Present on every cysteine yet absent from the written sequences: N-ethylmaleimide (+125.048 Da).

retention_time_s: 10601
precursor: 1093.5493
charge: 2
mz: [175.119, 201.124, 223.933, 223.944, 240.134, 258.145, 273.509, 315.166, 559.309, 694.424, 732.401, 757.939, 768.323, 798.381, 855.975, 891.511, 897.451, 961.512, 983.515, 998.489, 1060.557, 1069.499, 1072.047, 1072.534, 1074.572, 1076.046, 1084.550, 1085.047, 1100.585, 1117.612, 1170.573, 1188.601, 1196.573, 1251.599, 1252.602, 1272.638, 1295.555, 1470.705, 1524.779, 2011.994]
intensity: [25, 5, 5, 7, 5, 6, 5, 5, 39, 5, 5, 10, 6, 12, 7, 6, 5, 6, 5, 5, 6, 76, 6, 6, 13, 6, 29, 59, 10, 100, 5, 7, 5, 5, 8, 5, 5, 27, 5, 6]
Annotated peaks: y1 175.119 | int. TV 201.124 | int. NTV 315.166 | y9^2 559.309 | b6 798.381 | y7 891.511 | b7 897.451 | b9 1069.499 | precursor-18^2 1084.550 | precursor-17^2 1085.047 | y9-17 1100.585 | y9 1117.612 | y11-17 1272.638 | b17 2011.994
Rank 1: FPYYNIVGDPERNTVVFR (prob. 0.90)
Mods: none | Chemical formula: C102H148N26O28 | Calculated mass: 2185.0956 Da | Intensity explained: 68% | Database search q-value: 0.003 | Measured neutral mass: 2185.084 Da | Order taken from the database: F1-I6, G8-D9, P10-E11, R12-F17

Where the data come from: Biological source: Drosophila melanogaster. Sample conditions: strain: S2R+; material: cells; genotype: control knockdown (lacZ dsRNA). The digesting enzyme was trypsin. Instrument used: Q Exactive Plus. Fragmentation used: HCD.